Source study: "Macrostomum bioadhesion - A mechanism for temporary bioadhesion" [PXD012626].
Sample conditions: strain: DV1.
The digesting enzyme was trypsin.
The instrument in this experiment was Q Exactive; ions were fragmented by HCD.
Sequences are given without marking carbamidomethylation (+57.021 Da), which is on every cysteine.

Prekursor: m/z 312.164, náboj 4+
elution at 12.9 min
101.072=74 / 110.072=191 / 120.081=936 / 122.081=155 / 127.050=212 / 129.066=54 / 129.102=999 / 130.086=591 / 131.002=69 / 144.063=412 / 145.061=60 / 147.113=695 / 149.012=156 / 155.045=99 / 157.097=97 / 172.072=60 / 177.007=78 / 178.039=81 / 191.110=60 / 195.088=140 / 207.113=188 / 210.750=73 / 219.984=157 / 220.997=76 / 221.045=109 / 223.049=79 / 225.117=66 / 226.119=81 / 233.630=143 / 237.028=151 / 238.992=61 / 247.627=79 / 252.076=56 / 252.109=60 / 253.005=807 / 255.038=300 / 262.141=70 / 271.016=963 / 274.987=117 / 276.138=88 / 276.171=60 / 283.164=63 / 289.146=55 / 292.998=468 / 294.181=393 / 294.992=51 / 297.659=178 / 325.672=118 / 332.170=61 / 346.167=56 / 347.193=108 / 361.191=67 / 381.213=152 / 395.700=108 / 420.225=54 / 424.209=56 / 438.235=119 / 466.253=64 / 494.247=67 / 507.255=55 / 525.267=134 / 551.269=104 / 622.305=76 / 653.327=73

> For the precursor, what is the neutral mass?
Using (m/z − 1.00728) × 4, the mass is 1244.627 Da.

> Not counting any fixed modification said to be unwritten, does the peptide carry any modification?
None.

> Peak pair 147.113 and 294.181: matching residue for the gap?
A gap of 147.068 fits phenylalanine (F), residue mass 147.068.

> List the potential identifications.
VGNKGHGASGSFK 99%

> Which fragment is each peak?
y1 = 147.113; y2 = 294.181; y3 = 381.213; y3++ = 191.110; y4 = 438.235; y5 = 525.267; y7 = 653.327; y8++ = 395.700; y9++ = 424.209; b2 = 157.097; b7++ = 325.672; b8++ = 361.191; b10+++ = 289.146; y1-NH3 = 130.086; y2-H2O = 276.171; y4-H2O = 420.225; y5-H2O = 507.255; a2 = 129.102; int(GA-CO) = 101.072; int(SG-H2O) = 127.050; int(GA) = 129.066; int(SG) = 145.061; int(GN) = 172.072; int(GH) = 195.088; int(GHG) = 252.109; immonium H = 110.072; immonium F = 120.081

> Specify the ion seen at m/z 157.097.
The ion b2 accounts for m/z 157.097: the first 2 residues (VG), charge 1+.

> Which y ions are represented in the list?
y1, y2, y3, y4, y5, y7, y8 and y9.

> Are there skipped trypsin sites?
The count is 1, after K4.

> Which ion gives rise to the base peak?
It is a2 at m/z 129.102: the first 2 residues (VG), charge 1+, minus CO.